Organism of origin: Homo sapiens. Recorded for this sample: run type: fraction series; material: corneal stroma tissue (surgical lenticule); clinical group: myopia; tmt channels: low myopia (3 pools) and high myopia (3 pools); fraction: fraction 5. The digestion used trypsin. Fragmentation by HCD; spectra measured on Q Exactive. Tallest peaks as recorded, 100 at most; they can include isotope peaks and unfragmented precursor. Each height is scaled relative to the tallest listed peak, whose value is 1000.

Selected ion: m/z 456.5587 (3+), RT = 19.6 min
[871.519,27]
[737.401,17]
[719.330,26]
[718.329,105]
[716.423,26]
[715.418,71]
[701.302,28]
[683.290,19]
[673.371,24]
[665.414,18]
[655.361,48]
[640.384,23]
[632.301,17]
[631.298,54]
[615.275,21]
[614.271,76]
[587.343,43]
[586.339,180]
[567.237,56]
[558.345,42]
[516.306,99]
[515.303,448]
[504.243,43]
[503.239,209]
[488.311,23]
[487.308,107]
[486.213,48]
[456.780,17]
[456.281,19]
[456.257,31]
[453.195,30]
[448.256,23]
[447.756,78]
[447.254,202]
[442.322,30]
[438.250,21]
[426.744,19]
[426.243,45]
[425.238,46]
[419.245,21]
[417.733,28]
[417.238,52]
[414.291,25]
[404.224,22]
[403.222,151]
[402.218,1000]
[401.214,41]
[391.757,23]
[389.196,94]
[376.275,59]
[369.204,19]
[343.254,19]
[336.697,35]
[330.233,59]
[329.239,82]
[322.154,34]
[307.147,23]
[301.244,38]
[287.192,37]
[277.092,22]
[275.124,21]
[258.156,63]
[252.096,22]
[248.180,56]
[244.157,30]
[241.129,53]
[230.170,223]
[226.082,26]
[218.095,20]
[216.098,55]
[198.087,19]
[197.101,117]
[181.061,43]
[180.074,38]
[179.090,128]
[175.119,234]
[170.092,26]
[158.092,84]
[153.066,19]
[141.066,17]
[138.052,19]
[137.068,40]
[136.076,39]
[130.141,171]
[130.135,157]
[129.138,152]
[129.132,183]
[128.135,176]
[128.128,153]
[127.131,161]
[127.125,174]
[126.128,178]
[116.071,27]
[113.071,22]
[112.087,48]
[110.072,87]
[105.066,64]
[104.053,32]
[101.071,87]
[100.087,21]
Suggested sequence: [+229.1629]-GDIASQNMM[+15.9949]R
Chance of being right: 85%
Alternatives: [+229.1629]-GDIASQNM[+15.9949]MR (15%)
Error: +0.5 ppm; Protein: Collagen alpha-1(XII) chain (COL12A1, Q99715); Taxon: Homo sapiens; Observed mass: 1366.654 Da
Fragment matches (best match):
  402.218 b2
  515.303 b3
  175.119 y1
  230.170 whole tag
  503.239 y4-CH4SO
  129.132 tag reporter
  586.339 b4
  126.128 tag reporter
  128.135 tag reporter
  127.125 tag reporter
  130.141 tag reporter
  127.131 tag reporter
  130.135 tag reporter
  128.128 tag reporter
  129.138 tag reporter
  403.222 b2 13C
  487.308 a3
  718.329 y6-CH4SO
  516.306 b3 13C
  389.196 y3-CH4SO
  101.071 immonium Q
  158.092 y1-NH3
  258.156 y2-CH4SO
  567.237 y4
  216.098 internal-SQ
  631.298 y5-CH4SO
  655.361 b5-H2O
  112.087 immonium R-NH3
  504.243 y4-CH4SO 13C
  587.343 b4 13C
  558.345 a4
  287.192 b1
  322.154 y2
  104.053 immonium M
  453.195 y3
  719.330 y6-CH4SO 13C
  673.371 b5
  488.311 a3 13C
  404.224 b2 13C2
  153.066 y2-NH3++
  198.087 internal-SQ-H2O
  632.301 y5-CH4SO 13C